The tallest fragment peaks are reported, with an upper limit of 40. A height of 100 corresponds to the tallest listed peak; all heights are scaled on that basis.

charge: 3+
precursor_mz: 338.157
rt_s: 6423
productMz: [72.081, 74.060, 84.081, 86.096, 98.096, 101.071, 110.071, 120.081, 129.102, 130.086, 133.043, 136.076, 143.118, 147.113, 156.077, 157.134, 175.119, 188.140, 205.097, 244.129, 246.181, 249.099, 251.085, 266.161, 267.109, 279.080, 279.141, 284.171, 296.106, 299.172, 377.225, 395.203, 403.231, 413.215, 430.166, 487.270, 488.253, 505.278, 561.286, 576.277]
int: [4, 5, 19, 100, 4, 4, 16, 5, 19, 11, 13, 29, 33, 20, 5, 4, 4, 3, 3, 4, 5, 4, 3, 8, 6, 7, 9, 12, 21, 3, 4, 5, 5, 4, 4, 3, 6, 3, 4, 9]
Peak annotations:
147.113 y1+
74.060 y1++
284.171 y2+
413.215 y3+
576.277 y4+
129.102 y1-H2O+
130.086 y1-NH3+
266.161 y2-H2O+
395.203 y3-H2O+
249.099 int EH-H2O
267.109 int EH
84.081 imm(K-NH3)
86.096 imm(L/I)
110.071 imm(H)
133.043 imm(C(cam))
136.076 imm(Y)
Call: IC[Carbamidomethyl]YYEHK [0.95]
Chemical formula: C46H65N11O13S
Calculated monoisotopic mass: 1011.4484 Da
Matched intensity: 65%
Bond coverage: 4 of 6
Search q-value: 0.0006
Neutral mass: 1011.449 Da
Order not fixed by the main ion series: I1-Y3

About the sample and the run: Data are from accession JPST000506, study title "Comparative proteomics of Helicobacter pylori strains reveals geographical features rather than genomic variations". Sample conditions: organism: Helicobacter pylori. Protease for the digest: trypsin.